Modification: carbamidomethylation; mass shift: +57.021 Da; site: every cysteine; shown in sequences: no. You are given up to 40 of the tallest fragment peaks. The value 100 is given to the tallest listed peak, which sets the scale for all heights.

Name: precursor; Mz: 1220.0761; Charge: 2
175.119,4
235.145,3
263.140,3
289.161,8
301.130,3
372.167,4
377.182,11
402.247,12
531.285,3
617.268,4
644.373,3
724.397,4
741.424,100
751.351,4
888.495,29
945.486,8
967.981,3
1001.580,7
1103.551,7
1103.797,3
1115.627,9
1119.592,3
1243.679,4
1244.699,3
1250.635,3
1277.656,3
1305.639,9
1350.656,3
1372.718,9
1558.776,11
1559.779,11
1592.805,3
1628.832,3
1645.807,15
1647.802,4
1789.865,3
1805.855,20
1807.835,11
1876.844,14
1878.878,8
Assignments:
175.119  y1
235.145  a2
263.140  b2
289.161  y2
301.130  internal NW
372.167  internal NWA
377.182  b3
402.247  y3
531.285  y4
617.268  b5-NH3
644.373  y5
724.397  y6-NH3
741.424  y6
888.495  y7
1001.580  y8
1115.627  y9
1243.679  y10
1372.718  y11
1558.776  y13
1559.779  y13 isotope
1645.807  y14
1805.855  y15
Top candidate: YVNWACSGEEQNLFPLEINR (high)
Formula: C108H159N29O34S
Error: +2.1 ppm
Bonds covered: 16 of 19
Source protein: PR domain zinc finger protein 2 (PRDM2, Q13029)
Residues: 101-120
Precursor neutral mass: 2438.138 Da

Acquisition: Species sampled: Homo sapiens. Sample conditions: strain: U2OS; treatment: hydroxyurea; time: 24 h; extract: His10-SUMO-2 conjugate purification (denaturing). Digestion protease: trypsin. Fragmentation type: HCD.